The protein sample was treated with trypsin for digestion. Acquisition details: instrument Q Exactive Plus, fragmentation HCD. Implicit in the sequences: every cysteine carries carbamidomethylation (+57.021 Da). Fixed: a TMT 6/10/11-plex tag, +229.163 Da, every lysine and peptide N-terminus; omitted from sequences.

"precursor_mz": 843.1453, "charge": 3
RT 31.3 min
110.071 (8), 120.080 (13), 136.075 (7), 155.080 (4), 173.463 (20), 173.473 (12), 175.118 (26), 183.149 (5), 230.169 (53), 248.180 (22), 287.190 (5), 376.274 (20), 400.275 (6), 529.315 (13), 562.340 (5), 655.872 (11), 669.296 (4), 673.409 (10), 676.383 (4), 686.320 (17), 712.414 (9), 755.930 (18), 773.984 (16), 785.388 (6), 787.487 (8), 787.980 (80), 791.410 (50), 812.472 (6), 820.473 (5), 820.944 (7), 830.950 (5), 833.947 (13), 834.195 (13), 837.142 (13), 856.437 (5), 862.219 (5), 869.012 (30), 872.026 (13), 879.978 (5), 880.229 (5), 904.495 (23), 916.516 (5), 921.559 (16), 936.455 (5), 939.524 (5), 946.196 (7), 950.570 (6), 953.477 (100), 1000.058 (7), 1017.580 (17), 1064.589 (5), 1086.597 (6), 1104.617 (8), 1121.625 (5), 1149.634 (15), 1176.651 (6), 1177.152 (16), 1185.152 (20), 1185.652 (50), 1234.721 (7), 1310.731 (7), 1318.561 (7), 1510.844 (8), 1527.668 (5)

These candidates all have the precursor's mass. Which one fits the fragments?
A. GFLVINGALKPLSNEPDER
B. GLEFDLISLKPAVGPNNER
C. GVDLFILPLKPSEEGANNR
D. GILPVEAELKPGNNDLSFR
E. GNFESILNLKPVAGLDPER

Select B (GLEFDLISLKPAVGPNNER).

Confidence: 99%
Fragment annotation: 120.080: immonium F; 155.080: int GP; 175.118: y1; 230.169: intact tag; 287.190: b1; 400.275: b2; 529.315: b3; 655.872: y10++; 669.296: y6-NH3; 676.383: b4; 686.320: y6; 712.414: y11++; 755.930: y12++; 785.388: y7; 787.980: b10++; 791.410: b5; 812.472: y13++; 837.142: parent-H2O+++; 869.012: y14++; 872.026: b12++; 904.495: b6; 921.559: b13++; 936.455: y9-NH3; 953.477: y9; 1000.058: y16++; 1017.580: b7; 1064.589: y17++; 1086.597: b8-H2O; 1104.617: b8; 1177.152: b18++; 1310.731: y10; 1510.844: y12